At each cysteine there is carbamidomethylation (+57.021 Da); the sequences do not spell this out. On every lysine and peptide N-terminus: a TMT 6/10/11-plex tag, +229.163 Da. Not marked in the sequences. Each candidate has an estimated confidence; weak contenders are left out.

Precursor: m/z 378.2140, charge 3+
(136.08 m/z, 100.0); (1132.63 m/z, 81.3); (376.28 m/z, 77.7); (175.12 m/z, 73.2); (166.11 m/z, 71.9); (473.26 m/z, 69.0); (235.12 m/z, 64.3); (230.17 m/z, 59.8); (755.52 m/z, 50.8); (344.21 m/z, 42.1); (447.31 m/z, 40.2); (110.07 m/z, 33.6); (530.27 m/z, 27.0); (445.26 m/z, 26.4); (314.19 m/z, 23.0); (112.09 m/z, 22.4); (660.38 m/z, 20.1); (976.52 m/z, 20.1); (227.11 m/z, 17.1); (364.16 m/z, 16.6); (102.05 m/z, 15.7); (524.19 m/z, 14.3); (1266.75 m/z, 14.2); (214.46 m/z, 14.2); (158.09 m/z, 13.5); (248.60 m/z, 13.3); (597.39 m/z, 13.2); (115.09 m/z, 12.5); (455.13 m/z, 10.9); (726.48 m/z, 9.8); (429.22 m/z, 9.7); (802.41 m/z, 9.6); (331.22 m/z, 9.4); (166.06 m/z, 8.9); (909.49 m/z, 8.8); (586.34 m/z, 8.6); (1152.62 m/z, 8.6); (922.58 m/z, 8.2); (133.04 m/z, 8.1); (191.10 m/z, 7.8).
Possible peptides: {"NELTDRR": "fairly confident, 95%"}
PTMs: only the fixed ones | Monoisotopic mass: 1131.6199 Da | Error: +0.2 ppm | Backbone bonds with an ion: 5 of 6 | Measured neutral mass: 1131.620 Da
Labelled peaks: immonium E 102.05, immonium R-NH3 112.09, y1-NH3+ 158.09, y2++ 166.11, y1+ 175.12, intact tag 230.17, y2-NH3+ 314.19, y2+ 331.22, b1+ 344.21, y3-NH3+ 429.22, a2+ 445.26, b2+ 473.26, y4-NH3+ 530.27, b3+ 586.34, y5+ 660.38, b5+ 802.41, prec+ 1132.63

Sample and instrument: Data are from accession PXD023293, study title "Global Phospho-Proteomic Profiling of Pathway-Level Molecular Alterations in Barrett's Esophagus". Taxonomy: Homo sapiens. The sample: material: esophageal biopsy; multiplexed: Barrett's esophagus, paired adjacent normal and non-Barrett's control biopsies. The proteins had been digested by trypsin. For these measurements the instrument was Q Exactive HF-X. Peaks come from MaxQuant's processed lists, in which most multiply charged fragments are given as 1+.